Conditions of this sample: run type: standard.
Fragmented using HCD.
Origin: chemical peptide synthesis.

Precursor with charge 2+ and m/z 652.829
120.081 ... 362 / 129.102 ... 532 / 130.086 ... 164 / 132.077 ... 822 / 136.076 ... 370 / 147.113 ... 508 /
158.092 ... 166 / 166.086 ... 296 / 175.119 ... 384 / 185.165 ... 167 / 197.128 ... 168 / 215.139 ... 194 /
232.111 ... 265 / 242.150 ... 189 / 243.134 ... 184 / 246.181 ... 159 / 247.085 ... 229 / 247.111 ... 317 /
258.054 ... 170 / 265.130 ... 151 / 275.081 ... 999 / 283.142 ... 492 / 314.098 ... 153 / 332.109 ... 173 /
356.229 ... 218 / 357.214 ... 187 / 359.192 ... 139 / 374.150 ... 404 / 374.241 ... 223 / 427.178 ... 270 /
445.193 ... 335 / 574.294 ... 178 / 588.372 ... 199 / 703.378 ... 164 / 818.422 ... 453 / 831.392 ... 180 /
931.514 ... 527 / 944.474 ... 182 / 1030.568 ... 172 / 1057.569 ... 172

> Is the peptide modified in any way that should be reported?
Yes, carbamidomethylation on C2.

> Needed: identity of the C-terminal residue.
Lysine, written K.

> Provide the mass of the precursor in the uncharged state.
1303.643 Da, found by subtracting 1.00728 from the m/z and multiplying the difference by 2.

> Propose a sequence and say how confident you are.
{"NC(+57.02)VIDDTLQVK": "99%"}

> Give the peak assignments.
y1: 147.113
y2: 246.181
y3: 374.241
y5: 588.372
y7: 818.422
y8: 931.514
y9: 1030.568
b2: 275.081
b3: 374.150
y1-H2O: 129.102
y1-NH3: 130.086
y3-H2O: 356.229
y3-NH3: 357.214
b2-NH3: 258.054
a2: 247.085
DDT-H2O internal: 314.098
DDT internal: 332.109
IDDT internal: 445.193